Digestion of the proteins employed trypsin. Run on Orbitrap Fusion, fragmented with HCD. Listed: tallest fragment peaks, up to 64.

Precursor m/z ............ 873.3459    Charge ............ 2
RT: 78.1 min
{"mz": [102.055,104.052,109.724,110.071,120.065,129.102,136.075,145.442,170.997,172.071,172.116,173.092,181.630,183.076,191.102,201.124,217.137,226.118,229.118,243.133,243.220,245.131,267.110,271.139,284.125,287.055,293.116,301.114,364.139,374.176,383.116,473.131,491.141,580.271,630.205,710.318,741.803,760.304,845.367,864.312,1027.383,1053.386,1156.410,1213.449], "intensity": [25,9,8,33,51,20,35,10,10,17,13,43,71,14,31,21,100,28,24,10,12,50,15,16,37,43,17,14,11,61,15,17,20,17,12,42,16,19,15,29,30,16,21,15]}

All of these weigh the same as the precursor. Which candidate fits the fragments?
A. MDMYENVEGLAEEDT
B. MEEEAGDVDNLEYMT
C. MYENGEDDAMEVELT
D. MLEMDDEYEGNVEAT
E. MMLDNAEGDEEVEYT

MLEMDDEYEGNVEAT, listed as D.

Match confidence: 99%
Peaks accounted for:
120.065 y1
191.102 y2
245.131 b2
374.176 b3
864.312 b7
1027.383 b8
1156.410 b9
1213.449 b10
102.055 y1-18
173.092 y2-18
217.137 a2
172.071 internal GN
201.124 internal VE-28
229.118 internal VE
243.133 internal LE
271.139 internal GNV
301.114 internal EGN
491.141 internal EMDD
104.052 imm(M)
136.075 imm(Y)